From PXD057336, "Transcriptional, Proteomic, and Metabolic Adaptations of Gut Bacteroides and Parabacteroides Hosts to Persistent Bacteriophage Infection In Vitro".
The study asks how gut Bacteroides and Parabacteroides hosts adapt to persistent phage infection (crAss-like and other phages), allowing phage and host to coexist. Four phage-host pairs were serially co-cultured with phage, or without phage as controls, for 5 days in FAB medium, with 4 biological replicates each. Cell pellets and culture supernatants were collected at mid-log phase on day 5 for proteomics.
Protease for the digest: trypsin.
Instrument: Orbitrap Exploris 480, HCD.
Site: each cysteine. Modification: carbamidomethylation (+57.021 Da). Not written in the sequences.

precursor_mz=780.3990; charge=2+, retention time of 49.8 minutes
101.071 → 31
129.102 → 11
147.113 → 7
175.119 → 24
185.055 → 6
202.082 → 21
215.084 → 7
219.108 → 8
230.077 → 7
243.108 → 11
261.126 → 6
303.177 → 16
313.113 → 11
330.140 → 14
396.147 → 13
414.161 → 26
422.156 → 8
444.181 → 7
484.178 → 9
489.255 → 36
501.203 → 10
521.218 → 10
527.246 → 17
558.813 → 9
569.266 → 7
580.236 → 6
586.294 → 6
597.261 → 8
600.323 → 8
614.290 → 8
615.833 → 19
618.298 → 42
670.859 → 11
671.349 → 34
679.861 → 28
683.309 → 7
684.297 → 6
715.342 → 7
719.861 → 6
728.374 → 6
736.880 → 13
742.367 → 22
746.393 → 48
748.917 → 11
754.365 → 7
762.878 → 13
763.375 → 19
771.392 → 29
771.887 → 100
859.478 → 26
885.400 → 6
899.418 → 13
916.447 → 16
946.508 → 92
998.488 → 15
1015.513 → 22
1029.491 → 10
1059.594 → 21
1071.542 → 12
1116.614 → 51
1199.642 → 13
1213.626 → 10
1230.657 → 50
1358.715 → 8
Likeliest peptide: SNQNGLSIKEWQR
Confidence: near certain
Bond coverage: 12 of 12
Order taken from the database: none
Marked peaks: p-17(2+) at 771.89; y7 at 946.51; y9 at 1116.61; y10 at 1230.66; y5 at 746.39; y4 at 618.30; y3 at 489.26; y11-17(2+) at 671.35; immonium Q at 101.07; p-18(2+) at 771.39; y11(2+) at 679.86; y6 at 859.48; y1 at 175.12; b2 at 202.08; y8 at 1059.59; y10(2+) at 615.83; y2 at 303.18; b3 at 330.14; y12(2+) at 736.88; b10 at 1071.54; b3-17 at 313.11; int. NQ at 243.11; y11-18(2+) at 670.86; b5 at 501.20; y10-17 at 1213.63; b5-17 at 484.18; y9(2+) at 558.81; y11 at 1358.72; b6-17 at 597.26; b6 at 614.29; b4 at 444.18; b7-18 at 683.31; a6 at 586.29; b7-17 at 684.30; b2-17 at 185.06